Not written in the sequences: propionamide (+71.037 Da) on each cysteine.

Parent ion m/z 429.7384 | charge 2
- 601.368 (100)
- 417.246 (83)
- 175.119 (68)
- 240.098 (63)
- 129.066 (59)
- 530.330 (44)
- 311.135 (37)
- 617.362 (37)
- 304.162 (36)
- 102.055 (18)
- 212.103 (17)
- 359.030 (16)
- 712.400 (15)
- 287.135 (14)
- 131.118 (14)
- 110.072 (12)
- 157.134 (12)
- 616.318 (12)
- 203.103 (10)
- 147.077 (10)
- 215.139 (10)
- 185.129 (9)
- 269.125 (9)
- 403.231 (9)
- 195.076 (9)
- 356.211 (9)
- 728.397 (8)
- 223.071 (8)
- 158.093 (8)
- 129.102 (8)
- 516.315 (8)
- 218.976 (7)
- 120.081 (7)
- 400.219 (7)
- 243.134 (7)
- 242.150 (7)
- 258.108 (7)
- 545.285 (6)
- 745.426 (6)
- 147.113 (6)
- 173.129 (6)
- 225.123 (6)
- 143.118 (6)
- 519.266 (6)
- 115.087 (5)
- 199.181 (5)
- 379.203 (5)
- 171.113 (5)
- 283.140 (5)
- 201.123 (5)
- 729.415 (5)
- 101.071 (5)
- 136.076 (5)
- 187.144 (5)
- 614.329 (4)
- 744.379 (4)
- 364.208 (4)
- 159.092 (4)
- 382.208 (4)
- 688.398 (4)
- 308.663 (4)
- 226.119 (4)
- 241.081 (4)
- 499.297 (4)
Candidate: EQALLER (0.99)
Mods: none; Molecular formula: C36H63N11O13; Monoisotopic mass: 857.4607 Da; Matched intensity: 59%; Bond coverage: 5 of 6; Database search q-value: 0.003; Measured neutral mass: 857.462 Da; Residues the ladder does not order: E1-Q2
Peak annotations:
- 601.368 (100) y(5)
- 417.246 (83) y(3)
- 175.119 (68) y(1)
- 240.098 (63) b(2)-H2O
- 129.066 (59) ?
- 530.330 (44) y(4)
- 311.135 (37) b(3)-H2O
- 617.362 (37) ?
- 304.162 (36) y(2)
- 102.055 (18) a(1)
- 212.103 (17) ?
- 359.030 (16) ?
- 712.400 (15) y(6)-NH3
- 287.135 (14) y(2)-NH3
- 131.118 (14) ?
- 110.072 (12) ?
- 157.134 (12) int. AL-CO
- 616.318 (12) ?
- 203.103 (10) ?
- 147.077 (10) ?
- 215.139 (10) int. LE-CO
- 185.129 (9) int. AL
- 269.125 (9) ?
- 403.231 (9) ?
- 195.076 (9) ?
- 356.211 (9) y(6)-H2O^2+
- 728.397 (8) ?
- 223.071 (8) ?
- 158.093 (8) y(1)-NH3
- 129.102 (8) ?
- 516.315 (8) ?
- 218.976 (7) ?
- 120.081 (7) ?
- 400.219 (7) y(3)-NH3
- 243.134 (7) int. LE
- 242.150 (7) ?
- 258.108 (7) b(2)
- 545.285 (6) ?
- 745.426 (6) ?
- 147.113 (6) ?
- 173.129 (6) ?
- 225.123 (6) int. LE-H2O
- 143.118 (6) ?
- 519.266 (6) ?
- 115.087 (5) ?
- 199.181 (5) ?
- 379.203 (5) ?
- 171.113 (5) ?
- 283.140 (5) ?
- 201.123 (5) ?
- 729.415 (5) ?
- 101.071 (5) immonium Q
- 136.076 (5) ?
- 187.144 (5) ?
- 614.329 (4) ?
- 744.379 (4) ?
- 364.208 (4) ?
- 159.092 (4) ?
- 382.208 (4) ?
- 688.398 (4) ?
- 308.663 (4) ?
- 226.119 (4) ?
- 241.081 (4) b(2)-NH3
- 499.297 (4) ?

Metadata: The sample was digested using trypsin. The instrument in this experiment was Q Exactive.